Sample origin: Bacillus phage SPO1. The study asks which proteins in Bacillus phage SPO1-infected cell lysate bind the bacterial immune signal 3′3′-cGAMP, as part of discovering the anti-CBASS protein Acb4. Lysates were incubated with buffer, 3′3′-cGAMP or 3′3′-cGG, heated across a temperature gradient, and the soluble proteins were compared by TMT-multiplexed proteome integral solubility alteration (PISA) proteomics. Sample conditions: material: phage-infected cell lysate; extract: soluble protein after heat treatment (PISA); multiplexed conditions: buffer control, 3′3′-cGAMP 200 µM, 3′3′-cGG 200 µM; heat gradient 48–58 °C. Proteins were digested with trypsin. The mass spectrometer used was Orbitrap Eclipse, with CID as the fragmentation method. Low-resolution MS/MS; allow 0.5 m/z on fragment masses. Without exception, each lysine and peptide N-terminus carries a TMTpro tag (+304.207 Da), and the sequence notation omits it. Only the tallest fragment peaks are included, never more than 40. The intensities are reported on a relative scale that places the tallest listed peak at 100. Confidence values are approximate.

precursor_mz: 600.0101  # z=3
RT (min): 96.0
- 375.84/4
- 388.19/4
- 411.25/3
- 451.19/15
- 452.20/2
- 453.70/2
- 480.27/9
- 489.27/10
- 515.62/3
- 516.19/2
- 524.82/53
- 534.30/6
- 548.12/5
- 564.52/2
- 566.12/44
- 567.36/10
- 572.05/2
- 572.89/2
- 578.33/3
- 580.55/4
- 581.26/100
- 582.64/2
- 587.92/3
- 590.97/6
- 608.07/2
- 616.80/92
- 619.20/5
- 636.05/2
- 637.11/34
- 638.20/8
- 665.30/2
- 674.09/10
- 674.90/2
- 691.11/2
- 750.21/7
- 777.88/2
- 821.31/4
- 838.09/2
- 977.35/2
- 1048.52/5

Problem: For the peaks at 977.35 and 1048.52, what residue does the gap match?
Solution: gap=71.17; residue=alanine (A); residue mass=71.04

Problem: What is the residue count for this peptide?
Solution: 12 residues long.

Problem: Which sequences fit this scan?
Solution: {"DISANTAAIADK": "99%"}

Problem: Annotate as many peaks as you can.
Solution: 411.25 y5^2, 451.19 y1, 452.20 y1 isotope, 453.70 b6^2, 480.27 b7-H2O^2, 489.27 b7^2, 515.62 b8-H2O^2, 524.82 b8^2, 548.12 y2-H2O, 566.12 y2, 581.26 b9^2, 616.80 b10^2, 619.20 y3-H2O, 637.11 y3, 638.20 y3 isotope, 674.09 b11^2, 750.21 y4, 821.31 y5, 977.35 b7, 1048.52 b8

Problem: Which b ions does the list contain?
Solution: b6, b7, b8, b9, b10 and b11.

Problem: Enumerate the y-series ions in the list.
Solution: y1, y2, y3, y4 and y5.